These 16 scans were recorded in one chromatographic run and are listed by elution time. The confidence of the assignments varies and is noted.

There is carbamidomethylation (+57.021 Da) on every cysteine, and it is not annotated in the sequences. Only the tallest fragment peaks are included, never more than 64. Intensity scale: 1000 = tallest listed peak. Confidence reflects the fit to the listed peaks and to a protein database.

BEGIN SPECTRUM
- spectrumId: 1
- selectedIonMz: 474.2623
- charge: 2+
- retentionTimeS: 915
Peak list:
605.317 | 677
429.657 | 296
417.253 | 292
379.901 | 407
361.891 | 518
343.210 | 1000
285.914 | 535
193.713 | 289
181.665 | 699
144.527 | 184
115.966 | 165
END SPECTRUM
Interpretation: RPVHDPAR
Confidence: possible, 60%
Identified fragments:
y3	343.210
b5	605.317

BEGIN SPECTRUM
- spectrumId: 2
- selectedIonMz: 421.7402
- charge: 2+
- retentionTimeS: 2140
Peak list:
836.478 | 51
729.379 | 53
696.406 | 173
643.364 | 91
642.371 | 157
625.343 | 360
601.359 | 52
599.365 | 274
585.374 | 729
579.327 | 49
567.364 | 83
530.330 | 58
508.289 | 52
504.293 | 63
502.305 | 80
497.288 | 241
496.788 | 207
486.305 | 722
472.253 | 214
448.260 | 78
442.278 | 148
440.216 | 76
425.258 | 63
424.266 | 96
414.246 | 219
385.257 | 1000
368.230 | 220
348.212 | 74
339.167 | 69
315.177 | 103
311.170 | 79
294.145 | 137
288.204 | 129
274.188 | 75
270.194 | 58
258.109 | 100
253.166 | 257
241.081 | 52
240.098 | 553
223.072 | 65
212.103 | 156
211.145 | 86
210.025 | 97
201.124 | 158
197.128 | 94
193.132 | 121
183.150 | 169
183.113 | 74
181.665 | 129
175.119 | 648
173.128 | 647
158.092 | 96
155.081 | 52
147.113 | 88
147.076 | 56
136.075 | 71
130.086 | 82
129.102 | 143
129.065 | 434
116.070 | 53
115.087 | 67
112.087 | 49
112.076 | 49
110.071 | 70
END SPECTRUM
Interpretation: EQVTPIR
Confidence: confident, 99%
Modifications: none; Matched intensity: 54%; Bond coverage: 5 of 6; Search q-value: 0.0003; Residues whose order the peaks leave open: E1-Q2
Identified fragments:
y1	175.119
y2	288.204
y3	385.257
y4	486.305
y5	585.374
b2	258.109
y1-NH3	158.092
y2-H2O	270.194
y3-NH3	368.230
y5-H2O	567.364
y6-NH3	696.406
y6-H2O++	348.212
b2-H2O	240.098
b2-NH3	241.081
b3-H2O	339.167
b4-H2O	440.216
int(VT-CO)	173.128
int(VT-H2O)	183.113
int(PI-CO)	183.150
int(VT)	201.124
int(PI)	211.145
immonium R-NH3	112.087

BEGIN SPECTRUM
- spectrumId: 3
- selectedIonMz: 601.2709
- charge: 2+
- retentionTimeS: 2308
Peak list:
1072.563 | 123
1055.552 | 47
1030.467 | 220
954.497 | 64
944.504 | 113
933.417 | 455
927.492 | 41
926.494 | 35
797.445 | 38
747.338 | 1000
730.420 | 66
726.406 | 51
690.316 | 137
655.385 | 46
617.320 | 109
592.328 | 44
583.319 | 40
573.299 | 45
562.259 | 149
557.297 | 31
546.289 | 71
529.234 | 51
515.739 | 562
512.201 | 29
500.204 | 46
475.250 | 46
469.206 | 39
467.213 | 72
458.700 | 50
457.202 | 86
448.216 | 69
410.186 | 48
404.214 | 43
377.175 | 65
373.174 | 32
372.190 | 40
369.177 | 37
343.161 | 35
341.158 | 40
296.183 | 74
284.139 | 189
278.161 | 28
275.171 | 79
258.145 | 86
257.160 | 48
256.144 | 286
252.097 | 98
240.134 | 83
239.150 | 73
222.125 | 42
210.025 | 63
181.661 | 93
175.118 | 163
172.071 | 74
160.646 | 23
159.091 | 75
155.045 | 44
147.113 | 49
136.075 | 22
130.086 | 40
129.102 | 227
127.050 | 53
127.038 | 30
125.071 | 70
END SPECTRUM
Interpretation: GNPWGQNASDR
Confidence: confident, 99%
Modifications: none; Matched intensity: 58%; Bond coverage: 8 of 10; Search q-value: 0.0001; Residues whose order the peaks leave open: G1-N2, S9-D10
Identified fragments:
y1	175.118
y3	377.175
y4	448.216
y5	562.259
y6	690.316
y7	747.338
y8	933.417
y8++	467.213
y9	1030.467
y9++	515.739
b2	172.071
y8-NH3++	458.700
b2-NH3	155.045
b3-NH3	252.097
int(PW-CO)	256.144
int(PW)	284.139
int(PWG)	341.158
immonium W	159.091
Likely co-fragmented peptide: KQDVLAAAEQK, 2+, precursor 600.83. Ions: y1 147.113, b2 257.160, y2 275.171, b3 372.190, y3 404.214, y4 475.250, y5 546.289, b9 926.494, y9 944.504, y10 1072.563

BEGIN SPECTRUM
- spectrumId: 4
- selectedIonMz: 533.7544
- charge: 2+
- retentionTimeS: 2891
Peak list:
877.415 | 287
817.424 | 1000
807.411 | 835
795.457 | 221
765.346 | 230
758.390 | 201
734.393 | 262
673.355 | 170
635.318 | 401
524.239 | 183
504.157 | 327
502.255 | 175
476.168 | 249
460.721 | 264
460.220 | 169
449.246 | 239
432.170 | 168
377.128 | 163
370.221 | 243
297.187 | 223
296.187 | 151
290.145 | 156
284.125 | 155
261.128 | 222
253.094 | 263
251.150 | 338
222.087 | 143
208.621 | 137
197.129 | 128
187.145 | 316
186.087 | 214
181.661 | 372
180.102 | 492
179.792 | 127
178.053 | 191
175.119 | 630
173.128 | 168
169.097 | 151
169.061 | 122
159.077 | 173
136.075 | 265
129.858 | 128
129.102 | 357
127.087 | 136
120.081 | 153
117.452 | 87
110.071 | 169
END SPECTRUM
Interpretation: GQM(+15.99)VTMLDR
Confidence: probable, 90%
Modifications: oxidation on M3; Matched intensity: 23%; Bond coverage: 5 of 8; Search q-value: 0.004; Residues whose order the peaks leave open: G1-Q2, T5-L7
Identified fragments:
y1	175.119
y2	290.145
y5	635.318
y6	734.393
b2	186.087
y7-CH4SO	817.424
b2-NH3	169.061

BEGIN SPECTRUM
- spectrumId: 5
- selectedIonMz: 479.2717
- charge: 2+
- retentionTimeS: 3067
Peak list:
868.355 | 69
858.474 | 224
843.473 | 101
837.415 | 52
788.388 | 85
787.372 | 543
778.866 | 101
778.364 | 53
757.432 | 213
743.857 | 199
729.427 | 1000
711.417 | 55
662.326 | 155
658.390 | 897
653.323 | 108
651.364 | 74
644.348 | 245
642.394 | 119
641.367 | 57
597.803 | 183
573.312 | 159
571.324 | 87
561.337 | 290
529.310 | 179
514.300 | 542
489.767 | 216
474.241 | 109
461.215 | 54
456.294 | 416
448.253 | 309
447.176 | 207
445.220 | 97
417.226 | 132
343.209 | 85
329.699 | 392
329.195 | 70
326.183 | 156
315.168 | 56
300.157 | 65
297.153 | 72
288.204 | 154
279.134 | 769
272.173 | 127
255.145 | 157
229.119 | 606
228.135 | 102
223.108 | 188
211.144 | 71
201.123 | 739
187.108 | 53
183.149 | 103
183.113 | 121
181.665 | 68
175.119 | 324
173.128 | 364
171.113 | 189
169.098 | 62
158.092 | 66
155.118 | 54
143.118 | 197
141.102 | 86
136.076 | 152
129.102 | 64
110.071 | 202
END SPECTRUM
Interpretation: VEAPLSSVR
Confidence: confident, 99%
Modifications: none; Matched intensity: 39%; Bond coverage: 6 of 8; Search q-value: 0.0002; Residues whose order the peaks leave open: S6-V8
Identified fragments:
y1	175.119
y4	448.253
y5	561.337
y6	658.390
y6++	329.699
y7	729.427
y8	858.474
b2	229.119
b3	300.157
y1-NH3	158.092
y3-H2O	343.209
y6-NH3	641.367
y7-H2O	711.417
a2	201.123
Likely co-fragmented peptide: LNSLTVGPR, 2+, precursor 478.78. Ions: b2 228.135, y2 272.173, b3 315.168, y3 329.195, y5 529.310, y6 642.394, y8 843.473

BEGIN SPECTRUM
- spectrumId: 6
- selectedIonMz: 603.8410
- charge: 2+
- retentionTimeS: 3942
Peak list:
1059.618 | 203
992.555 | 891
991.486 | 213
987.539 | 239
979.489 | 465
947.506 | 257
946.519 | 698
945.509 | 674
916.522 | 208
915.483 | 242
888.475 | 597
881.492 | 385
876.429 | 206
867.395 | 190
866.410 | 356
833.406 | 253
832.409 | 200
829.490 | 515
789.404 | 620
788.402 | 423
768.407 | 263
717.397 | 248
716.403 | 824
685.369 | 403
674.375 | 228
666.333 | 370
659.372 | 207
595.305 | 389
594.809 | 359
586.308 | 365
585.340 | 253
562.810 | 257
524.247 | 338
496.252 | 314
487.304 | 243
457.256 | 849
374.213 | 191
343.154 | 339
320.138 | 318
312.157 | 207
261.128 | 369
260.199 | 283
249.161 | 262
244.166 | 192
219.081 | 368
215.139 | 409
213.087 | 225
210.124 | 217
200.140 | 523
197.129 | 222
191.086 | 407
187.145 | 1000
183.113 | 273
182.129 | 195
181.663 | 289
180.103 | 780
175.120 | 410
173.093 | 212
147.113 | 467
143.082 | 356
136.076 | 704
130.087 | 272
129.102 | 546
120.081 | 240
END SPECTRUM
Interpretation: TLYLGGTTGPVK
Confidence: probable, 90%
Modifications: none; Matched intensity: 29%; Bond coverage: 5 of 11; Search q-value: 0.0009; Residues whose order the peaks leave open: T1-L2, G6-V11
Identified fragments:
y1	147.113
y7	659.372
y8	716.403
y9	829.490
y10	992.555
b2	215.139
y1-H2O	129.102
y1-NH3	130.087
y6-NH3	585.340
b2-H2O	197.129
b8-H2O	789.404
a2	187.145
immonium Y	136.076

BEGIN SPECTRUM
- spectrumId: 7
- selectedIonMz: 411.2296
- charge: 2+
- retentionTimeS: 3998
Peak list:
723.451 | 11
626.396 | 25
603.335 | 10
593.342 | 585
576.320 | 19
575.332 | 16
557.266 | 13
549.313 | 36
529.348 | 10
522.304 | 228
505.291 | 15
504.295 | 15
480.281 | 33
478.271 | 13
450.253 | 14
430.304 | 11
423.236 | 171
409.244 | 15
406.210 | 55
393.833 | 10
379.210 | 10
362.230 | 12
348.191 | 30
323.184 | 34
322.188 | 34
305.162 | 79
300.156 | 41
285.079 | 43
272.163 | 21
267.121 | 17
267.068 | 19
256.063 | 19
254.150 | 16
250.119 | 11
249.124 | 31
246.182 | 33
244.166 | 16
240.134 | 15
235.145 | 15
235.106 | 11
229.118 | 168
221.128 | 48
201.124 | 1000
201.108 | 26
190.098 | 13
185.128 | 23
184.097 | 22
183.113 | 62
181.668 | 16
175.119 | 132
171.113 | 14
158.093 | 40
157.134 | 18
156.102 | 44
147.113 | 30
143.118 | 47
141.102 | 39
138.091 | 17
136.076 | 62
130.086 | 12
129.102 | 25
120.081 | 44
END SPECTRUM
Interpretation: DLAVTFR
Confidence: confident, 99%
Modifications: none; Matched intensity: 77%; Bond coverage: 5 of 6; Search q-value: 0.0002; Residues whose order the peaks leave open: D1-L2
Identified fragments:
y1	175.119
y2	322.188
y3	423.236
y4	522.304
y5	593.342
b2	229.118
b3	300.156
y1-NH3	158.093
y2-NH3	305.162
y3-NH3	406.210
y4-H2O	504.295
y5-H2O	575.332
y5-NH3	576.320
a2	201.124
a3	272.163
int(AV-CO)	143.118
int(LA-CO)	157.134
int(AV)	171.113
int(LA)	185.128
int(TF-CO)	221.128
int(TF)	249.124
int(VTF)	348.191
immonium F	120.081

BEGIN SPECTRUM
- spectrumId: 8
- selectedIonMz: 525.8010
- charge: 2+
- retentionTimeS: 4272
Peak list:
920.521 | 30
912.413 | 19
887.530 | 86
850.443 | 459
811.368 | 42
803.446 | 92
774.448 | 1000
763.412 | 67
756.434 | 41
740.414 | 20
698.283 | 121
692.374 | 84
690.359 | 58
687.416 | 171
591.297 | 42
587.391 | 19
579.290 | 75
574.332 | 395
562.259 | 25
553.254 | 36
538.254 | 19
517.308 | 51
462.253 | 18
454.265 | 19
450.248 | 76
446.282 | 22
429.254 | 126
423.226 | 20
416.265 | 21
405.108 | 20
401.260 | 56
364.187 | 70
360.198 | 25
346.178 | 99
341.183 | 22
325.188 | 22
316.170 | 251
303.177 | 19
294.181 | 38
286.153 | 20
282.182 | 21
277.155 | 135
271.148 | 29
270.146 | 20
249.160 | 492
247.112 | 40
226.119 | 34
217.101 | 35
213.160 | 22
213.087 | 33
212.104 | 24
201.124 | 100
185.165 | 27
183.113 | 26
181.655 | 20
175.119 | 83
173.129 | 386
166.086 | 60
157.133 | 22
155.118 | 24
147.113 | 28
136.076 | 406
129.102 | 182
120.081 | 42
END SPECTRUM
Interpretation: YLSIGTLQR
Confidence: confident, 99%
Modifications: none; Matched intensity: 50%; Bond coverage: 8 of 8; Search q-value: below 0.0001; Residues whose order the peaks leave open: none
Identified fragments:
y1	175.119
y2	303.177
y3	416.265
y4	517.308
y5	574.332
y6	687.416
y7	774.448
y8	887.530
b2	277.155
b3	364.187
y2-NH3	286.153
y7-H2O	756.434
b3-H2O	346.178
a2	249.160
immonium Y	136.076
Likely co-fragmented peptide: TVSALEGAFR, 2+, precursor 525.78. Ions: b2 201.124, y4 450.248, y5 579.290, y6 692.374, y7 763.412, y8 850.443

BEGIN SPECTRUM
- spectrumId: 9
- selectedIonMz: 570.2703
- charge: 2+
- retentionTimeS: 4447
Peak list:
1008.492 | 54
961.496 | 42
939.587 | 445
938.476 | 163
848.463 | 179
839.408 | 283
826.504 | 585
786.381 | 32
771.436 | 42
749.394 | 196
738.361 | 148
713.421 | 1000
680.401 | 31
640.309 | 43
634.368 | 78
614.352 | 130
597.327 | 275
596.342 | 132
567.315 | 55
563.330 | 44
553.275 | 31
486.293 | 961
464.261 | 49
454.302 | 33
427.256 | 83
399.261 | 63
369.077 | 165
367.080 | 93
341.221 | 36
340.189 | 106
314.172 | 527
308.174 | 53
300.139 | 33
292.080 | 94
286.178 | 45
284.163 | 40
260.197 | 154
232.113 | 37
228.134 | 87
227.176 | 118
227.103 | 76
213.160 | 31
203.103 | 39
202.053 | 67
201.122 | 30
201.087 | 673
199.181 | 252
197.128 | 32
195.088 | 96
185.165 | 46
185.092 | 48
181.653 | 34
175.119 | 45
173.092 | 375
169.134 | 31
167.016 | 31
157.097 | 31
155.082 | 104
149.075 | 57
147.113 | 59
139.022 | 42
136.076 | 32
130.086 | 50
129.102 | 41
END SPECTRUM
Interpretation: MCVDAVAFAR
Confidence: probable, 90%
Modifications: only the fixed ones; Matched intensity: 8%; Bond coverage: 7 of 9; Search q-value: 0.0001; Residues whose order the peaks leave open: A7-A9
Identified fragments:
y1	175.119
y4	464.261
y5	563.330
y6	634.368
y7	749.394
y8	848.463
y9	1008.492
b2	292.080

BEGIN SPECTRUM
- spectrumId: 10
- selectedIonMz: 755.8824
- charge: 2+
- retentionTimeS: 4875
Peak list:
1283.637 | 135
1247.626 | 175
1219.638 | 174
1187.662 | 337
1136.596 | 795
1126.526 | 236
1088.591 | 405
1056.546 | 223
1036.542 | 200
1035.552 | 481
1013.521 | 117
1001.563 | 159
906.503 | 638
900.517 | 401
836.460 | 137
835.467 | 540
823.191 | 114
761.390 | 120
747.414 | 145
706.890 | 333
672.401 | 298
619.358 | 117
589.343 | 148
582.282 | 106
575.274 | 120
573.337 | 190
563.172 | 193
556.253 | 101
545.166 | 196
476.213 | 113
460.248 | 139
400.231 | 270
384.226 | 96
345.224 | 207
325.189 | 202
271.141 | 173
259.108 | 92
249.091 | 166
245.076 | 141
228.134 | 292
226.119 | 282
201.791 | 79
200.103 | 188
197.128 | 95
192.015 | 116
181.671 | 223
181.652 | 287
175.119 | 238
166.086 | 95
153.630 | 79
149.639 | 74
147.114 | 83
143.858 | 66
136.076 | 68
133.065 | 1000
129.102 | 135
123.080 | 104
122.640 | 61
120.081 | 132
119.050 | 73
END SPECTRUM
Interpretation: GAVM(+15.99)TEAYVIDAVR
Confidence: confident, 99%
Modifications: oxidation on M4; Matched intensity: 34%; Bond coverage: 10 of 13; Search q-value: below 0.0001; Residues whose order the peaks leave open: G1-V3, A12-V13
Identified fragments:
y1	175.119
y3	345.224
y4	460.248
y5	573.337
y6	672.401
y7	835.467
y8	906.503
y9	1035.552
y10	1136.596
y11	1283.637
b3	228.134
b5	476.213
y11-CH4SO	1219.638
immonium Y	136.076

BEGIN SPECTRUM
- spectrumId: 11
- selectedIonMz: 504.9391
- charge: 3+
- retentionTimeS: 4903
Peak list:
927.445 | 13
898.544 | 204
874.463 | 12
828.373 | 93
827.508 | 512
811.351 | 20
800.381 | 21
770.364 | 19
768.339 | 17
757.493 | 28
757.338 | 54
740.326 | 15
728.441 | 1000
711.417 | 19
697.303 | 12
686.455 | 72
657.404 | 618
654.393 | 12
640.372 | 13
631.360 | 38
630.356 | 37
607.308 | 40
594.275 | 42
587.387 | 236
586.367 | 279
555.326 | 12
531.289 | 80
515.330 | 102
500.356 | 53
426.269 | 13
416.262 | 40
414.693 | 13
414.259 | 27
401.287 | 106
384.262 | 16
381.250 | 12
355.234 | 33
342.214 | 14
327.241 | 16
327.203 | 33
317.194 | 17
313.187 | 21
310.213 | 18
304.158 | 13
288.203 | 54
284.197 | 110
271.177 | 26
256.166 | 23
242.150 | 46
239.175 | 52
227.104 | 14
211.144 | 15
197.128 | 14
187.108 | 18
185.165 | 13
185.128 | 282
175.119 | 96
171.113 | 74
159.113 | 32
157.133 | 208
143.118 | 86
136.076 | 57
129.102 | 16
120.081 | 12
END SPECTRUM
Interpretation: VGIDQGAEIVDVAAR
Confidence: probable, 90%
Modifications: none; Matched intensity: 6%; Bond coverage: 6 of 14; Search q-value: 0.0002; Residues whose order the peaks leave open: V1-E8
Identified fragments:
y1	175.119
y3	317.194
y4	416.262
y5	531.289
y6	630.356
b8	770.364
a2	129.102

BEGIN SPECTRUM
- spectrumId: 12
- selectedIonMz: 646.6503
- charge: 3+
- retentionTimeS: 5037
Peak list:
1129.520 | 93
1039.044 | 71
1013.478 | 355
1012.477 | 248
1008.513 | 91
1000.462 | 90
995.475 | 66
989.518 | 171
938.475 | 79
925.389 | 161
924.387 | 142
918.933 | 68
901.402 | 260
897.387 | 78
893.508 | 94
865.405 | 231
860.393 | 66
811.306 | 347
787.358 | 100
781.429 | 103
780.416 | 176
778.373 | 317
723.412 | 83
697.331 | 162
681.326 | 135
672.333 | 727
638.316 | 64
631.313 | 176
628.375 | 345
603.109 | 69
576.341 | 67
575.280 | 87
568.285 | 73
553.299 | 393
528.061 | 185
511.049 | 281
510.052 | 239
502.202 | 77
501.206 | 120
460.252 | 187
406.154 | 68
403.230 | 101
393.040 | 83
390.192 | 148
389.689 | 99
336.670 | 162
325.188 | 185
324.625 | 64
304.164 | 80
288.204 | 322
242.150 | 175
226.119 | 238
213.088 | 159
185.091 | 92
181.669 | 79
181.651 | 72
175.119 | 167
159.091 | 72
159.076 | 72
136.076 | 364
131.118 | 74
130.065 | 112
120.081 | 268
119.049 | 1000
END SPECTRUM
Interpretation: LQPQVGWEVNDPDGDLR
Confidence: confident, 99%
Modifications: none; Matched intensity: 27%; Bond coverage: 11 of 16; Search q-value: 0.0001; Residues whose order the peaks leave open: L1-Q2, P3-W7
Identified fragments:
y1	175.119
y2	288.204
y3	403.230
y4	460.252
y5	575.280
y6	672.333
y6++	336.670
y7	787.358
y8	901.402
y9	1000.462
y10	1129.520
b2	242.150
b8	938.475
int(PQV)	325.188
int(PQVGW)	568.285
int(PQVGWE)	697.331
immonium W	159.091
Likely co-fragmented peptide: RNDDM(+15.99)YLFSPYDVER, 3+, precursor 645.96. Ions: y2 304.164, b4 501.206, y5 681.326, y6 778.373, b6 811.306, y7 865.405, b7 924.387, y8 1012.477

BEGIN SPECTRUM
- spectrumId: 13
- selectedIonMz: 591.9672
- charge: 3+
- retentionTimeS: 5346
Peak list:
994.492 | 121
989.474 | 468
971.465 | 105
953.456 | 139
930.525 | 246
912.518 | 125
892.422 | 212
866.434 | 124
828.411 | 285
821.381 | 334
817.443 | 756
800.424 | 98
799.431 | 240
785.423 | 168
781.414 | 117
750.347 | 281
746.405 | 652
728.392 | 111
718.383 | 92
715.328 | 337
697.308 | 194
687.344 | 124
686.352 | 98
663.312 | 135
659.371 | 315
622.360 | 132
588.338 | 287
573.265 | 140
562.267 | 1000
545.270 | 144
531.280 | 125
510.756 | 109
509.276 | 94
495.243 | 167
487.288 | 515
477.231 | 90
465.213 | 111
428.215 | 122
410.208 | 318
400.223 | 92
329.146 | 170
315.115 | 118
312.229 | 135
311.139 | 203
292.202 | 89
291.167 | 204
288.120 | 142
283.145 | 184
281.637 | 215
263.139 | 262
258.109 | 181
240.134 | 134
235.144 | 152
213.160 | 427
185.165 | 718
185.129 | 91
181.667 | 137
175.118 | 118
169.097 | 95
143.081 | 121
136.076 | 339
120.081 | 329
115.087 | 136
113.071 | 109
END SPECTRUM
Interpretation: VIVYFYPAASTPGCTK
Confidence: confident, 99%
Modifications: only the fixed ones; Matched intensity: 42%; Bond coverage: 10 of 15; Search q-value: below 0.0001; Residues whose order the peaks leave open: V1-I2, Y4-F5, G13-K16
Identified fragments:
y4	465.213
y5	562.267
y5++	281.637
y6	663.312
y7	750.347
y8	821.381
y9	892.422
y10	989.474
y10++	495.243
b2	213.160
b3	312.229
b5	622.360
b6	785.423
y10-H2O	971.465
a2	185.165
int(PAA)	240.134
int(PGC)	315.115
int(VYF)	410.208
int(PAAST)	428.215
immonium F	120.081
immonium Y	136.076

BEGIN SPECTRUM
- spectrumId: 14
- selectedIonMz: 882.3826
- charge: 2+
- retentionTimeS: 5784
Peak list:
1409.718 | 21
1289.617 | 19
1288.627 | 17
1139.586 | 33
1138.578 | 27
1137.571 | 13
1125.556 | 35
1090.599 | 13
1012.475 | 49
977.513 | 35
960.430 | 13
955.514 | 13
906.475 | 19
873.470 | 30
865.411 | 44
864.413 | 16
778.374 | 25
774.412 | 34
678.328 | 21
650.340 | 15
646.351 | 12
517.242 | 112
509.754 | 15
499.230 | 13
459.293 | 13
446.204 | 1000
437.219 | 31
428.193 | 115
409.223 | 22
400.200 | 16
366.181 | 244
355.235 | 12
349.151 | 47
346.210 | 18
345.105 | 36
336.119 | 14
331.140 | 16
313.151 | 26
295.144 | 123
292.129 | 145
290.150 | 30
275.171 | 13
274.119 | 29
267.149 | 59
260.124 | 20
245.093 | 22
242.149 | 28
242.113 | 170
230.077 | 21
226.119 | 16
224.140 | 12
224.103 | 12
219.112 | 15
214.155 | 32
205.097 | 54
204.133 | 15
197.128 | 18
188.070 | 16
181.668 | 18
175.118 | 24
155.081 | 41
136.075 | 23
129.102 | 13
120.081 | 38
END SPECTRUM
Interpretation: NDDMYLFSPYDVER
Confidence: probable, 90%
Modifications: none; Matched intensity: 10%; Bond coverage: 8 of 13; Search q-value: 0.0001; Residues whose order the peaks leave open: N1-D2, P9-E13
Identified fragments:
y1	175.118
y6	778.374
y7	865.411
y8	1012.475
y9	1125.556
y10	1288.627
b2	230.077
b3	345.105
immonium F	120.081
immonium Y	136.075
Likely co-fragmented peptide: QLIGNVSDEYALLAAGK, 2+, precursor 881.47. Ions: y2 204.133, b2 242.149, y3 275.171, y4 346.210, b3 355.235, y5 459.293

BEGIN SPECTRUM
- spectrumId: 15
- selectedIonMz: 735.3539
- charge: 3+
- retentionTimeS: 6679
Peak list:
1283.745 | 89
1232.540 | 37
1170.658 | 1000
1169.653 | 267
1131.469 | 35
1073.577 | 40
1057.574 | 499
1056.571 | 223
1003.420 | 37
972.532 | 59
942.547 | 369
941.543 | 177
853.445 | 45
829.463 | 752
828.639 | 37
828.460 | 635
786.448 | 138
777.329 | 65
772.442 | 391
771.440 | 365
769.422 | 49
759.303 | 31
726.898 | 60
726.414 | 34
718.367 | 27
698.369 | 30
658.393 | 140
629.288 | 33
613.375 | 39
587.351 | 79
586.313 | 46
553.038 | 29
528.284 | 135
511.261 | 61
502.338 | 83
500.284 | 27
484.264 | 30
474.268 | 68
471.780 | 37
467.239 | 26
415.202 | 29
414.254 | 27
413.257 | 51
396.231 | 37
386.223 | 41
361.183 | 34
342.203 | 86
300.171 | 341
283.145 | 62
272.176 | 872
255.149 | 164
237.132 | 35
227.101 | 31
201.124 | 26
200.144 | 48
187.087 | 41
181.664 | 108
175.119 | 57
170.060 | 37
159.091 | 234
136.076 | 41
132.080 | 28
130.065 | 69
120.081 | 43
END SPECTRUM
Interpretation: FPGEMNTPEQTWQALLEGR
Confidence: probable, 90%
Modifications: none; Matched intensity: 14%; Bond coverage: 10 of 18; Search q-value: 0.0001; Residues whose order the peaks leave open: F1-T7, P8-E9, E17-G18
Identified fragments:
y1	175.119
y3	361.183
y4	474.268
y5	587.351
y6	658.393
y7	786.448
y8	972.532
y9	1073.577
b7	777.329
b9	1003.420
b10	1131.469
b11	1232.540
y7-NH3	769.422
y9-H2O++	528.284
b7-H2O	759.303
immonium F	120.081
immonium W	159.091
Likely co-fragmented peptide: WILDLGPGDILTR, 2+, precursor 734.91. Ions: b2 300.171, b3 413.257, y4 502.338, y7 771.440, y8 828.460, y9 941.543, y10 1056.571, y11 1169.653

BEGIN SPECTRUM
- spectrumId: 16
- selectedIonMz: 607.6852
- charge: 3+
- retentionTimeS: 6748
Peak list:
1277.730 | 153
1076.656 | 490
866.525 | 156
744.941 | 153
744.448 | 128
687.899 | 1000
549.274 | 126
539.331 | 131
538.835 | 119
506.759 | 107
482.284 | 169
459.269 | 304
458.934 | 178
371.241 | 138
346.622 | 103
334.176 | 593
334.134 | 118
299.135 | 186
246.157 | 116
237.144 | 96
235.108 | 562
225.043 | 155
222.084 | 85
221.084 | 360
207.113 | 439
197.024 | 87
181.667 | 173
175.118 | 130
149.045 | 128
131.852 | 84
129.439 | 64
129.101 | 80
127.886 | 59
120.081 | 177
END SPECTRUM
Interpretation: SFVLPGGSPLSALLHVAR
Confidence: confident, 99%
Modifications: none; Matched intensity: 62%; Bond coverage: 9 of 17; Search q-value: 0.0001; Residues whose order the peaks leave open: S1-F2, G6-S8, P9-L10, S11-L14, H15-V16
Identified fragments:
y1	175.118
y2	246.157
y4	482.284
y8	866.525
y10	1076.656
y10++	538.835
y13	1277.730
y14++	687.899
y15++	744.448
b2	235.108
b3	334.176
a2	207.113
int(PGGS)	299.135
immonium F	120.081

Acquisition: Sample from Mycobacterium tuberculosis H37Rv. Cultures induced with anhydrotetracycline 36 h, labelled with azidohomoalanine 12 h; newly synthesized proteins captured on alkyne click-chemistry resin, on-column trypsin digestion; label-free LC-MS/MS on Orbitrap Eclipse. Enzyme: trypsin. Source instrument: Orbitrap Eclipse.